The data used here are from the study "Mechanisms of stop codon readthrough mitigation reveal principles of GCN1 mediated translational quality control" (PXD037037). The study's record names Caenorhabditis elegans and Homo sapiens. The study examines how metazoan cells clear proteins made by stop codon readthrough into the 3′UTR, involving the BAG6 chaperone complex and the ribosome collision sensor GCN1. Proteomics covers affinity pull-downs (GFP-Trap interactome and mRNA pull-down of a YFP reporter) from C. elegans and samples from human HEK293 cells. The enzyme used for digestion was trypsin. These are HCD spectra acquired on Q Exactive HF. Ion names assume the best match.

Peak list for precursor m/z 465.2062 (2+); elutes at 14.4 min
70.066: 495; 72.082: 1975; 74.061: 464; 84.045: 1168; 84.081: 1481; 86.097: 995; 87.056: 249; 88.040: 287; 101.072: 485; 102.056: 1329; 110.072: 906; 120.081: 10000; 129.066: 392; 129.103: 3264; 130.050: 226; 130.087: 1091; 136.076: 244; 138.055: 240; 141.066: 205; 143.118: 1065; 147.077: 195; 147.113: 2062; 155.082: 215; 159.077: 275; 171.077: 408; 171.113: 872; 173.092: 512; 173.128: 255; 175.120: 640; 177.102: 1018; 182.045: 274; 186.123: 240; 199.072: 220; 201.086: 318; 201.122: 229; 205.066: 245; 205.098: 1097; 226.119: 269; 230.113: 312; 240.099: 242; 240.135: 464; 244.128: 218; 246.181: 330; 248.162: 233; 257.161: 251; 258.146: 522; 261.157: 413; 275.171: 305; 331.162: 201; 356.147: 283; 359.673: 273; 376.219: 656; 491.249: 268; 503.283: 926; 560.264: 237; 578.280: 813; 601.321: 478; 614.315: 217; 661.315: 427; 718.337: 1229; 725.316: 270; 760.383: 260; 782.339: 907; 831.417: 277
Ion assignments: 147.113 is y1 | 275.171 is y2 | 376.219 is y3 | 491.249 is y4 | 578.280 is y5 | 725.316 is y6 | 782.339 is y7 | 205.098 is b2 | 129.103 is y1-18 | 130.087 is y1-17 | 257.161 is y2-18 | 258.146 is y2-17 | 560.264 is y5-18 | 661.315 is y6-64 | 718.337 is y7-64 | 177.102 is a2 | 205.066 is internal GM[+15.9949] | 230.113 is internal TQ | 74.061 is immonium T | 84.045 is immonium Q-17 | 84.081 is immonium K-17 | 88.040 is immonium D | 101.072 is immonium Q | 120.081 is immonium F
Likeliest peptide: FGM[+15.9949]SDTQK
Confidence: 99%
Mods: oxidation on M3 | Chemical formula: C38H60N10O15S | Cleavages seen: 7 of 7 | Protein: Pre-mRNA-splicing factor 8 homolog (prp-8, P34369) | Neutral mass: 928.398 Da | Stretches of unproven order: none